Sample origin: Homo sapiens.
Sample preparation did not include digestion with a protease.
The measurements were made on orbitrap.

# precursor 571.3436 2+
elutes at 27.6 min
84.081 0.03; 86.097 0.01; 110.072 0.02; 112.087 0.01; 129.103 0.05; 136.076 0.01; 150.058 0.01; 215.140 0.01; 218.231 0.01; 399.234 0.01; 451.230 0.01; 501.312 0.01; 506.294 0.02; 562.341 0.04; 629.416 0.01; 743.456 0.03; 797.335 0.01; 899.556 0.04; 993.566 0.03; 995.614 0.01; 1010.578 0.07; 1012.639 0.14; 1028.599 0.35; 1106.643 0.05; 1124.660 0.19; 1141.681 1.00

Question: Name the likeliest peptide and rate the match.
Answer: ELRNKVNRL
Confidence in the match: 0.99
Other contenders: none

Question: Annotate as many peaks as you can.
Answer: 84.081 = Imm-K-NH3 | 86.097 = Imm-L/I | 112.087 = Imm-R-NH3 | 215.140 = a2 | 399.234 = b3 | 501.312 = y4 | 562.341 = precursor-H2O++ | 629.416 = y5 | 743.456 = y6 | 899.556 = y7 | 993.566 = b8-NH3 | 995.614 = y8-NH3 | 1010.578 = b8 | 1012.639 = y8 | 1141.681 = precursor